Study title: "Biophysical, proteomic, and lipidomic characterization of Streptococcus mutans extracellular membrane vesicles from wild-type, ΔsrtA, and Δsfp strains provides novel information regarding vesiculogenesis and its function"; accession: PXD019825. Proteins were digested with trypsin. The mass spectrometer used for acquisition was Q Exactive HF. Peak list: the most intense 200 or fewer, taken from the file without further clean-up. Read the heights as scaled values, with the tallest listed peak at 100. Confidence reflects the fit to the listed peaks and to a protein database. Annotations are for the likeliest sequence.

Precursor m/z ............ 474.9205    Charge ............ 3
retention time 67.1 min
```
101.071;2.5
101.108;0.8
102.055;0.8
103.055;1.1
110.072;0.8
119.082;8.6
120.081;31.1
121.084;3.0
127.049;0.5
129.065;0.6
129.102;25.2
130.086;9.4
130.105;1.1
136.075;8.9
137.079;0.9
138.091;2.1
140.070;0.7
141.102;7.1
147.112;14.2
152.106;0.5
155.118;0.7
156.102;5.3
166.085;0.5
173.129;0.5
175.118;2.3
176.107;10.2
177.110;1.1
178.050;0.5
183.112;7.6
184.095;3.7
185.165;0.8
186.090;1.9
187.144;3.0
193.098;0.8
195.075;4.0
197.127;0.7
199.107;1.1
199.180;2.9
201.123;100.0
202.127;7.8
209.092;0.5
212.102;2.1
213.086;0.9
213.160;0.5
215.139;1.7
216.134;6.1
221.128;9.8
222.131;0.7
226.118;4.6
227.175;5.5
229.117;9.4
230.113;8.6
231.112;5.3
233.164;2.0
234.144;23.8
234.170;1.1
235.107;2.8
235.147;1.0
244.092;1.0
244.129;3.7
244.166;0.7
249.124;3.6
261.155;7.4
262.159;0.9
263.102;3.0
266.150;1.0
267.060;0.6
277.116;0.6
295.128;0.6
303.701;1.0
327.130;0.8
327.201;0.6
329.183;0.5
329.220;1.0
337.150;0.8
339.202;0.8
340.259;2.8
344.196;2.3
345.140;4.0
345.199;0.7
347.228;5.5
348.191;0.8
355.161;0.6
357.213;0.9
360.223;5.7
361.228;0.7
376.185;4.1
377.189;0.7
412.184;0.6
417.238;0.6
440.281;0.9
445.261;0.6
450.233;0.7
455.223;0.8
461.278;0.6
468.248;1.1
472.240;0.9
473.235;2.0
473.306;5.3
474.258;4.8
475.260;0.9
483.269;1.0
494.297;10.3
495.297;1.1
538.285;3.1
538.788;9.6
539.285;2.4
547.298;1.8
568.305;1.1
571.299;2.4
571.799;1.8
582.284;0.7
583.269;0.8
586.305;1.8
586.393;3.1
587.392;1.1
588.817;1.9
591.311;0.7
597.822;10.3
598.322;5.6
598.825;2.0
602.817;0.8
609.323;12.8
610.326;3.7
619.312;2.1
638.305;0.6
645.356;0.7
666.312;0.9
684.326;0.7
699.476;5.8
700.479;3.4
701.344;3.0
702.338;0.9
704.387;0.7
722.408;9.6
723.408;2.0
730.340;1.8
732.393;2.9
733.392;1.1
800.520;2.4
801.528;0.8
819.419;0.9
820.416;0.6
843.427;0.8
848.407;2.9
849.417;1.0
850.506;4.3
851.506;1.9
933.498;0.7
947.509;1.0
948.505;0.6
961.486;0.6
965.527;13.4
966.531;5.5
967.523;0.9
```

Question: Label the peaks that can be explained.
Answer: 101.071 Imm-Q, 101.108 Imm-K, 120.081 Imm-F, 121.084 Imm-F M+1, 129.102 y1-18, 130.086 y1-17, 130.105 y1-18 M+1, 147.112 y1, 187.144 internal-LT-28, 197.127 internal-LT-18, 201.123 a2, 202.127 a2 M+1, 212.102 internal-TQ-18, 215.139 internal-LT, 216.134 y2-18, 229.117 b2, 230.113 internal-TQ, 234.144 y2, 235.107 internal-DF-28, 235.147 y2 M+1, 244.092 internal-QD, 244.129 internal-DK, 263.102 internal-DF, 327.130 internal-TQD-18, 329.220 y3-18, 345.140 internal-TQD, 347.228 y3, 348.191 internal-FLS, 357.213 internal-DKI, 376.185 internal-IDF, 377.189 internal-IDF M+1, 417.238 y7-17^2, 472.240 internal-DKID, 473.235 internal-TQDK, 483.269 y8^2, 494.297 y4, 495.297 y4 M+1, 538.788 y9-17^2, 539.285 y9-17^2 M+1, 547.298 y9^2, 586.305 b10-18^2, 588.817 y10-18^2, 591.311 y5-18, 597.822 y10^2, 598.322 y10^2 M+1, 598.825 y10^2 M+2, 609.323 y5, 610.326 y5 M+1, 645.356 y11-18^2, 701.344 b6, 722.408 y6, 723.408 y6 M+1, 850.506 y7, 851.506 y7 M+1, 947.509 y8-18, 948.505 y8-18 M+1, 965.527 y8, 966.531 y8 M+1

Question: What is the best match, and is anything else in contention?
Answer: DLTQDKIDFLSK [0.99]

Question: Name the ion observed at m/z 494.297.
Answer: m/z 494.297 corresponds to y4, i.e. the last 4 residues (FLSK), charge 1+.

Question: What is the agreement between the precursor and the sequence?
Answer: Error in ppm: -0.4 (calculated m/z 474.9207).

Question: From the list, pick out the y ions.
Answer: y1, y2, y3, y4, y5, y6, y7, y8, y9 and y10.

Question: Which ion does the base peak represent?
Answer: m/z 201.123 is a2: the first 2 residues (DL), charge 1+, minus CO.